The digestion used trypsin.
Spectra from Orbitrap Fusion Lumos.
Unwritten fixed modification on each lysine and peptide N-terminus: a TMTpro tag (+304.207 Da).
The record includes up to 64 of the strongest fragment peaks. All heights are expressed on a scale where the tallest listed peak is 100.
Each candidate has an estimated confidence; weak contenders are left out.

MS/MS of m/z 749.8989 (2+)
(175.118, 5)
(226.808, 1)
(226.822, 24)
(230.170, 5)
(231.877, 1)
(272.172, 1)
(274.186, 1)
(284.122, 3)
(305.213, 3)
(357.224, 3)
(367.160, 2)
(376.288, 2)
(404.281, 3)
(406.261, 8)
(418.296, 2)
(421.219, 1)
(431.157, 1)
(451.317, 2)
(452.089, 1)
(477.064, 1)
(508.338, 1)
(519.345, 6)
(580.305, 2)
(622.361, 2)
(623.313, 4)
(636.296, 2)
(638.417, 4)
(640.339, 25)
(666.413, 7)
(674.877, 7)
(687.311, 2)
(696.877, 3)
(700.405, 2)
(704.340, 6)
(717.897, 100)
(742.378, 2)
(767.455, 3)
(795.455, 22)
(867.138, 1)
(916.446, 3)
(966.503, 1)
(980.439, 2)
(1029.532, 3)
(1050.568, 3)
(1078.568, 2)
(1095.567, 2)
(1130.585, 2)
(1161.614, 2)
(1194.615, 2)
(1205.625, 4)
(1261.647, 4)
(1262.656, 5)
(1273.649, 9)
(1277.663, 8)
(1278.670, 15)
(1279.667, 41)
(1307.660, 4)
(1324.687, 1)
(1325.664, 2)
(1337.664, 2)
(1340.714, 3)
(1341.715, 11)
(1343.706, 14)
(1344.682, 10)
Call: TLFEPGEM(ox)VR, 99%
Modified residues: oxidation on M8
Observed mass: 1497.783 Da
Ions assigned:
y1	175.118
y2	274.186
tag ion	305.213
y3-CH4SO	357.224
b1	406.261
y3	421.219
b2	519.345
a3	638.417
y6-CH4SO	640.339
b3	666.413
y6-NH3	687.311
y6	704.340
prec-CH4SO++	717.897
a4	767.455
b4	795.455
y8-CH4SO	916.446
y8	980.439
y9-CH4SO	1029.532
b7	1078.568
b8-CH4SO	1161.614
b9	1324.687